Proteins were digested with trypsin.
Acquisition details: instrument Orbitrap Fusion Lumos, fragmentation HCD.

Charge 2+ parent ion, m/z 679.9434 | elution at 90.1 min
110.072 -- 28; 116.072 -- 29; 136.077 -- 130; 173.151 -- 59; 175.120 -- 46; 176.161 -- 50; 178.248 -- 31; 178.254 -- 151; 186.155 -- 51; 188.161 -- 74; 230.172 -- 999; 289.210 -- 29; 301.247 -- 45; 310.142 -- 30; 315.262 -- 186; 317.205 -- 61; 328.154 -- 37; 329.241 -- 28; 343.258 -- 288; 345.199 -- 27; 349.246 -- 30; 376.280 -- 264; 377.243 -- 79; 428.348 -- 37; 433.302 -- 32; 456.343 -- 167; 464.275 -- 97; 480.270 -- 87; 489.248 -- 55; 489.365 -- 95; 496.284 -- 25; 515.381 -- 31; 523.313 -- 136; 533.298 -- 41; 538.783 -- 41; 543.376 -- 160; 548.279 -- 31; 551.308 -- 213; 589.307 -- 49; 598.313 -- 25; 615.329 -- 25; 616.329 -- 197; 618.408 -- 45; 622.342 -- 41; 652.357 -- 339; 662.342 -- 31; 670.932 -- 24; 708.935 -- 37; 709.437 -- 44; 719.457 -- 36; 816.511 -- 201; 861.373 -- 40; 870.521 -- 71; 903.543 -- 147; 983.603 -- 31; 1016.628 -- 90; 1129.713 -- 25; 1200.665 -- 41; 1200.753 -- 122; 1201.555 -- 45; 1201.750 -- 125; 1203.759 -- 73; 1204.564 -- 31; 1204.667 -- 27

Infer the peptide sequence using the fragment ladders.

A precursor at m/z 679.9434 with charge 2+ means a neutral mass of 1357.872 Da.

y series, C-terminal residue first, counted from water plus a proton (19.018):
y1 376.280: +357.262 = K(+229.16)
y2 489.365: +113.085 = L/I
y3 618.408: +129.043 = E
y4 719.457: +101.049 = T
y5 816.511: +97.054 = P
y6 903.543: +87.032 = S
y7 1016.628: +113.085 = L/I
What remains between the final y ion and the whole peptide (MH+)? 342.25 = L/I with the terminal +229.16

Start at 1.007 (a proton) and follow the b series from the N-terminus:
b1 343.258: +342.251 = L/I with the terminal +229.16
b2 456.343: +113.085 = L/I
b3 543.376: +87.033 = S
b 870.521: +327.145 = a gap, not read here
b 983.603: +113.082 = L/I
What remains between the final b ion and the whole peptide (MH+, less water)? 357.27 = K(+229.16)

(tmt)-LLSPTEIK(tmt) matches; calculated mass 1357.859 Da. The steps do not tell L from I, so the letters chosen there are not shown by the ladders.

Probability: 99%
Peaks accounted for: 230.172 [whole tag] | 310.142 [int. PTE-H2O] | 315.262 [a_1] | 328.154 [int. PTE] | 343.258 [b_1] | 376.280 [y_1] | 428.348 [a_2] | 456.343 [b_2] | 489.365 [y_2] | 515.381 [a_3] | 543.376 [b_3] | 618.408 [y_3] | 670.932 [precursor-H2O^2] | 719.457 [y_4] | 816.511 [y_5] | 870.521 [b_6] | 903.543 [y_6] | 983.603 [b_7] | 1016.628 [y_7]